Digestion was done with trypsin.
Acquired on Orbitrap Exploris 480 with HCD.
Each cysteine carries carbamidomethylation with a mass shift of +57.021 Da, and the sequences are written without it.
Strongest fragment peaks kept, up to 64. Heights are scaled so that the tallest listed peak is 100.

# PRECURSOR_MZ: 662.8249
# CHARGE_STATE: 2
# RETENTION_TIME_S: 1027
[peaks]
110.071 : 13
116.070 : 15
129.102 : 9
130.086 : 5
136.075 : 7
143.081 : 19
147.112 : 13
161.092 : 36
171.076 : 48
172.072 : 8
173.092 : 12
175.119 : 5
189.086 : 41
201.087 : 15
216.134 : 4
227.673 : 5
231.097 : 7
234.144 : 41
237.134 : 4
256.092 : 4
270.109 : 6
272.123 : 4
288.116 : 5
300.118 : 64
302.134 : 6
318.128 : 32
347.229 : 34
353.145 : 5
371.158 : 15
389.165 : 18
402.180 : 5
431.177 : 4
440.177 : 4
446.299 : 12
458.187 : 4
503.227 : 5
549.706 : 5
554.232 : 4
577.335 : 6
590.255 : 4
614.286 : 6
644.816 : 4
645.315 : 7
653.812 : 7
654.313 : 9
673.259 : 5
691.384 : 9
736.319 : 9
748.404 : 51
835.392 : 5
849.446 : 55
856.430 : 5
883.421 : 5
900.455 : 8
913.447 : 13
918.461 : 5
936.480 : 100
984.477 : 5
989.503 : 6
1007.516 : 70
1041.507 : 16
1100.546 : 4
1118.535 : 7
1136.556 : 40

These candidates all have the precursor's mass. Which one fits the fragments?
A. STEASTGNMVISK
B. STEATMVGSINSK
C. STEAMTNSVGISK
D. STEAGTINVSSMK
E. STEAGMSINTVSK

Choice A (STEASTGNMVISK). b and y ion matches: 14 for A, 8 for B, 9 for C, 7 for D and 8 for E.

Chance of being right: 99%
Explained peaks: 936.480 is y(9), 1007.516 is y(10), 300.118 is b(3)-H2O, 849.446 is y(8), 748.404 is y(7), 171.076 is b(2)-H2O, 234.144 is y(2), 189.086 is b(2), 1136.556 is y(11), 161.092 is a(2), 347.229 is y(3), 318.128 is b(3), 389.165 is b(4), 201.087 is int(EA), 371.158 is b(4)-H2O, 147.112 is y(1), 173.092 is int(EA-CO), 446.299 is y(4), 129.102 is y(1)-H2O, 691.384 is y(6), 654.313 is p-NH3^2, 172.072 is int(GN), 231.097 is int(TE), 653.812 is p-H2O^2, 302.134 is int(TEA), 577.335 is y(5), 989.503 is y(10)-H2O, 270.109 is int(EAS-H2O), 918.461 is y(9)-H2O, 402.180 is int(GNMV), 288.116 is int(EAS), 130.086 is y(1)-NH3, 216.134 is y(2)-H2O, 458.187 is b(5)-H2O